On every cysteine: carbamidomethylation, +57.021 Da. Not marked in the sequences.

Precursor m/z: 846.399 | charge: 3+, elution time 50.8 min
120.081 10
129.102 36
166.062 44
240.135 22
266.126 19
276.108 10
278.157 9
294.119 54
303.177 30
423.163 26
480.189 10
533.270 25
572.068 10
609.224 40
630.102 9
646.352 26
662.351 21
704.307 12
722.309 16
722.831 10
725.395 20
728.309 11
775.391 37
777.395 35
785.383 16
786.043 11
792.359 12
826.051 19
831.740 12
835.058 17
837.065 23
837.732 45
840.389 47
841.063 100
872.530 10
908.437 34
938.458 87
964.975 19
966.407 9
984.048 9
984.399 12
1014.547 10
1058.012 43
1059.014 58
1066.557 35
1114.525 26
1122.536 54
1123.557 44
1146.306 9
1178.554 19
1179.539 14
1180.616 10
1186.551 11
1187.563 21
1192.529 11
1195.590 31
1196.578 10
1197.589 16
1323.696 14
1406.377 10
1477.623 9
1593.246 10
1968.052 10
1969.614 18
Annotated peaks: {"imm(F)": 120.08, "b1": 166.06, "a2": 266.13, "b2-H2O": 276.11, "b2": 294.12, "y2": 303.18, "b3": 423.16, "b4": 480.19, "y4": 533.27, "b5": 609.22, "y5": 646.35, "y10++": 662.35, "b6-H2O": 704.31, "b6": 722.31, "y6": 775.39, "y12++": 777.40, "precursor-H2O+++": 840.39, "y14++": 908.44, "y7": 938.46, "y15++": 964.98, "b8-H2O": 966.41, "b8": 984.40, "y17++": 1058.01, "y8": 1066.56, "y18++": 1122.54, "y9-NH3": 1178.55, "y19++": 1186.55, "y9": 1195.59, "y10": 1323.70}
Peptide call: (fo)-HQEGEIFDTEKEKYEITEQR (0.85)
Formula: C109H165N29O41; Share of listed intensity explained: 55%; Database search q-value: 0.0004; Protein match: Large ribosomal subunit protein eL6 (Rpl6, P47911); Residues: 235-254; Taxon: Mus musculus; Order not fixed by the main ion series: F7-D8, T9-E10, T17-E18, Q19-R20

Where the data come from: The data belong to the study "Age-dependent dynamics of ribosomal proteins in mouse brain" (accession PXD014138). Taxon: Mus musculus. Experimental condition: strain: CD-1 IGS. The proteins underwent trypsin digestion. Acquisition was done on Orbitrap Fusion.